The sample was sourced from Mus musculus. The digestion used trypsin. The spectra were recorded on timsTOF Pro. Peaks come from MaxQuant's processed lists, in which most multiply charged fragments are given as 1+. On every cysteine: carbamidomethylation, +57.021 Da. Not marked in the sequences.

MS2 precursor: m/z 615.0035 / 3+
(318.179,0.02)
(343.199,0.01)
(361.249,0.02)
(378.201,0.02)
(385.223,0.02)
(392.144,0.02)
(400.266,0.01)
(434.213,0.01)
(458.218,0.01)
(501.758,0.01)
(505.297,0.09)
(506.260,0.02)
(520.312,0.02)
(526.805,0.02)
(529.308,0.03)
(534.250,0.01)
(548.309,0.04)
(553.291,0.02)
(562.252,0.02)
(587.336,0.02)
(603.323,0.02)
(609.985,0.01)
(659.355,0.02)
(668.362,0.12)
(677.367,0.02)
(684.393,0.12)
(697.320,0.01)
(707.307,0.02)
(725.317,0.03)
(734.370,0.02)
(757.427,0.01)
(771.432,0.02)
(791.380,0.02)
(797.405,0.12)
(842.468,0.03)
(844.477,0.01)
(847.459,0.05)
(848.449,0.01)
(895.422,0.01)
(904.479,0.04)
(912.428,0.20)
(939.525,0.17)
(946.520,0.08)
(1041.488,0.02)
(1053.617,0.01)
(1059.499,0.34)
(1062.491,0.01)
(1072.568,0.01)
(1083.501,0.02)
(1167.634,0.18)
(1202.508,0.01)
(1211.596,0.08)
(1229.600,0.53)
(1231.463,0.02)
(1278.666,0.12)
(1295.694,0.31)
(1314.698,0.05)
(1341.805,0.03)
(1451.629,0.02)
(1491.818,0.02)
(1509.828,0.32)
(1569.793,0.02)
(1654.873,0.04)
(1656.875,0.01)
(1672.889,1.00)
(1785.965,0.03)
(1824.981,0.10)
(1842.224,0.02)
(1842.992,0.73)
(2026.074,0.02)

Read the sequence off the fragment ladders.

Precursor at m/z 615.0035 and 3+, hence neutral mass 1841.989 Da.

y ladder, read from the C-terminal end, beginning with water plus a proton (19.018):
y 400.266: +381.248 = a gap of unknown composition
y 529.308: +129.042 = E
y 771.432: +242.124 = a gap that fits E + L/I, or K + N (order open)
y 842.468: +71.036 = A
y 939.525: +97.057 = P
y 1167.634: +228.109 = a gap that fits D + L/I, or E + V, or M + P (order open)
y 1295.694: +128.060 = Q
y 1509.828: +214.134 = a gap that fits L/I + T (order open)
y 1672.889: +163.061 = Y
y 1785.965: +113.076 = L/I
Whole peptide (MH+) minus the last y ion: 57.03 = G

b ions, from the N-terminus, starting at a proton (1.007):
b 548.309: +547.302 = a gap of unknown composition
b 791.380: +243.071 = a gap that fits D + Q, or E + N (order open)
b 904.479: +113.099 = L/I
b 1072.568: +168.089 = a gap that fits A + P (order open)
b 1314.698: +242.130 = a gap that fits E + L/I, or K + N (order open)

Given the precursor mass, the b ion at 791.380 and the y ion at 1167.634 break bonds that are 115.01 apart: D

Partial sequence: GLY[214.134]QDLPA[242.130]E[381.248]. I and L are not distinguished.

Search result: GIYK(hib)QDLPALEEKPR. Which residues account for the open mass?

214.134: K(hib), 214.132 by calculation
242.130: LE, 242.127 by calculation
381.248: KPR, 381.249 by calculation
The peptide's calculated mass is 1841.989 Da.

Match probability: 90%
Fragment annotation:
int(K(hib)Q) 343.20
int(YK(hib)) 378.20
y3 400.27
int(YK(hib)Q) 506.26
a4 520.31
y9++ 526.81
y4 529.31
b4 548.31
int(PALEEK) 668.36
y6 771.43
b6 791.38
y7 842.47
b7 904.48
y8 939.53
b9 1072.57
y10 1167.63
y11-NH3 1278.67
y11 1295.69
b11 1314.70
y12-H2O 1491.82
y12 1509.83
y13-H2O 1654.87
y13 1672.89
y14 1785.97
parent 1842.99